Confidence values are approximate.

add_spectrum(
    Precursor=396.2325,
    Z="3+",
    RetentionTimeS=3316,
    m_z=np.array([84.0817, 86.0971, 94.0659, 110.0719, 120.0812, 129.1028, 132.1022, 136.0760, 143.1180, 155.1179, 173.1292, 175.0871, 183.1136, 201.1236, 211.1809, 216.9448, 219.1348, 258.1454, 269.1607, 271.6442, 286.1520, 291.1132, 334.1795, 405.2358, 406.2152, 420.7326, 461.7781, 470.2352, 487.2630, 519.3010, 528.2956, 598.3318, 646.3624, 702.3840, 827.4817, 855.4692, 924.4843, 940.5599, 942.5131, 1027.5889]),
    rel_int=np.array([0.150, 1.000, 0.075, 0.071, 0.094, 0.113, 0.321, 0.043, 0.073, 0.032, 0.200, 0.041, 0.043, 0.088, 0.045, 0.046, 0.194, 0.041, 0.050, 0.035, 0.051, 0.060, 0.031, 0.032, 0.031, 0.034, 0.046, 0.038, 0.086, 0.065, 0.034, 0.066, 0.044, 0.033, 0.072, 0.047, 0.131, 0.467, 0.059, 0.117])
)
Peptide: REPSKSLGISI
Certainty: 0.99
Bond coverage: 6 of 10
Species: Homo sapiens
Residues whose order the peaks leave open: R1-E2, P3-S4, S6-G8
Peak assignments: K-NH3 immonium 84.0817; L/I immonium 86.0971; y1 132.1022; y2-H2O 201.1236; y2 219.1348; SLG internal 258.1454; b2 286.1520; b6-H2O^2 334.1795; b4 470.2352; b10^2 528.2956; b5 598.3318; b8 855.4692

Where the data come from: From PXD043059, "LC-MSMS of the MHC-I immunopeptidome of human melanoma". Species of origin: Homo sapiens. Experimental condition: extract: MHC class I immunoprecipitated peptides. No protease was added before measurement. Instrument used: orbitrap.